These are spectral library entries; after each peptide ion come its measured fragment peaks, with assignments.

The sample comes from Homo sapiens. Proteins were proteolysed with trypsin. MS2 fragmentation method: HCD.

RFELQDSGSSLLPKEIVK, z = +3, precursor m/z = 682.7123
101.071 ... 8 = Q immonium / 110.071 ... 58 / 120.081 ... 13 = F immonium / 129.102 ... 20 = y1-18 / 130.086 ... 18 = y1-17 / 136.076 ... 18 /
147.076 ... 8 / 147.113 ... 27 = y1 / 173.128 ... 17 = int. SL-28 / 201.123 ... 9 = int. SL / 226.155 ... 13 = int. PK / 246.181 ... 9 = y2 /
253.093 ... 8 / 266.635 ... 8 / 355.198 ... 10 = int. PKE / 357.231 ... 23 = y6^2 / 433.219 ... 12 = b3 / 458.218 ... 12 = b8-18^2 /
468.281 ... 19 = int. LPKE / 488.309 ... 8 = y4 / 536.245 ... 11 / 545.251 ... 10 = b10-18^2 / 546.305 ... 18 = b4 / 567.349 ... 26 = int. PKEIV /
674.362 ... 17 = b5 / 713.455 ... 100 = y6 / 789.386 ... 25 = b6 / 826.540 ... 25 = y7 / 844.434 ... 11 = b15^2 / 876.419 ... 8 = b7 /
933.441 ... 18 = b8 / 939.616 ... 9 = y8 / 1002.461 ... 8 = b9-18 / 1020.474 ... 9 = b9 / 1026.653 ... 9 = y9 / 1089.495 ... 21 = b10-18 /
1107.506 ... 27 = b10 / 1192.595 ... 8 = a11 / 1220.591 ... 25 = b11 / 1333.673 ... 21 = b12
Match confidence: 0.99

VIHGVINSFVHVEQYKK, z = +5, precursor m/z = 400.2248
102.055 ... 15 = E immonium / 110.071 ... 36 = H immonium / 120.081 ... 40 = F immonium / 129.102 ... 60 = y1-18 / 130.086 ... 18 = y1-17 / 136.076 ... 35 = Y immonium /
147.113 ... 33 = y1 / 166.061 ... 13 / 173.128 ... 25 / 197.128 ... 59 / 207.112 ... 13 / 213.087 ... 27 /
215.139 ... 40 / 237.134 ... 16 / 239.660 ... 24 / 251.150 ... 17 / 257.178 ... 11 / 294.184 ... 13 /
312.154 ... 11 / 319.190 ... 91 / 365.217 ... 14 / 372.240 ... 11 / 407.240 ... 41 = b4 / 429.756 ... 20 /
434.886 ... 12 / 466.252 ... 38 = y7^2 / 478.280 ... 100 / 499.277 ... 14 / 506.307 ... 26 = b5 / 515.787 ... 22 = y8^2 /
528.280 ... 16 / 531.324 ... 14 / 541.346 ... 13 / 632.839 ... 15 = y10^2 / 644.409 ... 22 / 670.386 ... 14 /
695.370 ... 13 = y5 / 743.475 ... 16 / 794.437 ... 17 = y6 / 858.504 ... 16
Match confidence: 0.99